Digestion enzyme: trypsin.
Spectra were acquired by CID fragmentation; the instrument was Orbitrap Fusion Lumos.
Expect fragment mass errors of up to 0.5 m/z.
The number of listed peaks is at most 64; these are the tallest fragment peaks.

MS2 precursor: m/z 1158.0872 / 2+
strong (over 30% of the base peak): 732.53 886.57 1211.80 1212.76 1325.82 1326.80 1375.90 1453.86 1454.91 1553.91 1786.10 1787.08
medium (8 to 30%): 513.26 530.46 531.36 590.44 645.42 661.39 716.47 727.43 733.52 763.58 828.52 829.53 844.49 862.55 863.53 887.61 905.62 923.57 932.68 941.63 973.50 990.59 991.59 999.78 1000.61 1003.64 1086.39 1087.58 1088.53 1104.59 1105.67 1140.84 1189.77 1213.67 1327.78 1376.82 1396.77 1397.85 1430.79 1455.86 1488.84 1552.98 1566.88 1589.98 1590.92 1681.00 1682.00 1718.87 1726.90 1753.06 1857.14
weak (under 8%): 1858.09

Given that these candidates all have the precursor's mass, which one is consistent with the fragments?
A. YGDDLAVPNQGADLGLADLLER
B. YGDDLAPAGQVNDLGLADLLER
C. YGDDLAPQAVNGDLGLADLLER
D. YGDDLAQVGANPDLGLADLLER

D, i.e. YGDDLAQVGANPDLGLADLLER. A count of matched b and y ions gives 10 for A, 14 for B, 12 for C and 19 for D.

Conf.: confident, 99%
What each peak is:
m/z 1211.80: y11
m/z 1453.86: y14
m/z 1454.91: y14 M+1
m/z 1212.76: y11 M+1
m/z 1786.10: b18
m/z 1325.82: y12
m/z 1787.08: b18 M+1
m/z 886.57: y8
m/z 1326.80: y12 M+1
m/z 1104.59: b11
m/z 862.55: b8
m/z 999.78: y9
m/z 1552.98: y15
m/z 887.61: y8 M+1
m/z 1087.58: b11-NH3
m/z 716.47: y6
m/z 863.53: b8 M+1
m/z 1105.67: b11 M+1
m/z 990.59: b10
m/z 1000.61: y9 M+1
m/z 645.42: y5
m/z 1088.53: b11-NH3 M+1
m/z 829.53: y7
m/z 1396.77: y13
m/z 973.50: b10-NH3
m/z 1681.00: y16
m/z 530.46: y4
m/z 727.43: y14++
m/z 991.59: b10 M+1
m/z 763.58: b7
m/z 844.49: b8-H2O